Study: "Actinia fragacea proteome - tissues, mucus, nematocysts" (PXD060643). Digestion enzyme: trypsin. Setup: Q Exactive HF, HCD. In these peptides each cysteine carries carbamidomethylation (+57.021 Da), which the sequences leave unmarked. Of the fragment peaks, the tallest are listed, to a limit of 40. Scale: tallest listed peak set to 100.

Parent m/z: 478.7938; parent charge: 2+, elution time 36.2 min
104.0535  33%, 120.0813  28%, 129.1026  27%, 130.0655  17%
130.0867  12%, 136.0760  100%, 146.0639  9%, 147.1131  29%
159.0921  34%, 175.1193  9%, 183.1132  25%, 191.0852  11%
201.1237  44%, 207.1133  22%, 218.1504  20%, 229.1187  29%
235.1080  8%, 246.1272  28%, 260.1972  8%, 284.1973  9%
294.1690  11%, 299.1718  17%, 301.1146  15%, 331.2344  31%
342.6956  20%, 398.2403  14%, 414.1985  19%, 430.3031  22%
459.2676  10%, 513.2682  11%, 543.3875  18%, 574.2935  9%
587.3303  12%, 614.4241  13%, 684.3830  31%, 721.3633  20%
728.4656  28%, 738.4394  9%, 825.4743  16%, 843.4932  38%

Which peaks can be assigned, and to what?
ion	m/z
y1	147.11
y2	218.15
y3	331.23
y4	430.30
y5	543.39
y6	614.42
y7	728.47
y8	843.49
b2	229.12
b4	414.20
y1-H2O	129.10
y1-NH3	130.09
a2	201.12
int. ALV	284.20
int. NAL	299.17
int. DNA	301.11
int. NALV	398.24

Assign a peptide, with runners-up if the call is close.
LDNALVLAK
Confidence: 0.99